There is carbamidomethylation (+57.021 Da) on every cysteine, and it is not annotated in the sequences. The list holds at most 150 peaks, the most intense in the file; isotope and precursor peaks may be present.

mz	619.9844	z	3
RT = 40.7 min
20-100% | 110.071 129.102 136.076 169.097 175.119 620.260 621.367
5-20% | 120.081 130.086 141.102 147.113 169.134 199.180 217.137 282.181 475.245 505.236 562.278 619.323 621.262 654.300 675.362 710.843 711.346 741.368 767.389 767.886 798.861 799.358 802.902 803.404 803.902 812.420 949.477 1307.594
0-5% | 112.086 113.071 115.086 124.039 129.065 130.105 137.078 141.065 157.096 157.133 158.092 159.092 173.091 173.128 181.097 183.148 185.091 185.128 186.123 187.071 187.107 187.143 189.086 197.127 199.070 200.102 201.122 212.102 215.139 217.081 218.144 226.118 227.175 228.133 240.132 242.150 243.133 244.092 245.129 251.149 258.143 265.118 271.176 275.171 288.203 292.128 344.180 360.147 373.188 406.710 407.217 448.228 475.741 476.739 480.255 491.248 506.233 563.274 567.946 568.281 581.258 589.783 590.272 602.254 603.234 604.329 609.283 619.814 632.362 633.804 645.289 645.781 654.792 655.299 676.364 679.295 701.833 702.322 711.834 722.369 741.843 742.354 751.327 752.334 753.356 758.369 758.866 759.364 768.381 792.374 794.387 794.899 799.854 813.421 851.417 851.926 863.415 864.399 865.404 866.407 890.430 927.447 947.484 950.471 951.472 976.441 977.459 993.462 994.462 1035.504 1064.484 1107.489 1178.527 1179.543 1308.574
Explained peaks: Imm-H at 110.071, Imm-R-NH3 at 112.086, a2 at 129.102, a2+i at 130.105, int PA-CO at 141.102, b2 at 157.096, int AL-CO at 157.133, y1-NH3 at 158.092, int PA at 169.097, int VP-CO at 169.134, y1 at 175.119, int AL at 185.128, int VP at 197.127, int LI-CO at 199.180, int IE-CO at 215.139, int LI at 227.175, int LN at 228.133, int IE at 243.133, int EN at 244.092, int HL at 251.149, y2-NH3 at 271.176, int PAL at 282.181, y2 at 288.203, y6²⁺ at 406.710, y3 at 448.228, y7²⁺ at 475.245, y4 at 562.278, y9-NH3²⁺ at 581.258, y9²⁺ at 589.783, y10-H2O²⁺ at 645.289, y10-NH3²⁺ at 645.781, y10²⁺ at 654.300, y5 at 675.362, y5+i at 676.364, y11-H2O²⁺ at 701.833, y11-NH3²⁺ at 702.322, y11²⁺ at 710.843, y11²⁺+i at 711.346, y12-H2O²⁺ at 758.369, y12-H2O²⁺+i at 758.866, y12-H2O²⁺+2i at 759.364, y12²⁺ at 767.389, y12²⁺+i at 767.886, y12²⁺+2i at 768.381, y13-NH3²⁺ at 794.387, y13²⁺ at 802.902, y13²⁺+i at 803.404, y13²⁺+2i at 803.902, y6 at 812.420, y6+i at 813.421, y14²⁺ at 851.417, y7 at 949.477, y10 at 1307.594
Proposed sequence: GVPALIENDHHLNCIR (confident, 99%)
Mods: only the fixed ones
Monoisotopic mass: 1856.9316 Da
Precursor error: -0.1 ppm
Matched intensity: 44%
Protein: Glycogen debranching enzyme (AGL, P35574)
Residues: 293-308
Protein's organism: Oryctolagus cuniculus
Measured neutral mass: 1856.931 Da
Residues whose order the peaks leave open: G1-V2, N8-D9

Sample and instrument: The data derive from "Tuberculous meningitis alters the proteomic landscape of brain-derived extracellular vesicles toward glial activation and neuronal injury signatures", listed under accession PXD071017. The biological source of the sample is Oryctolagus cuniculus. The sample: material: brain-derived extracellular vesicles. Proteolysis: trypsin. Mass spectrometer: Orbitrap Exploris 240.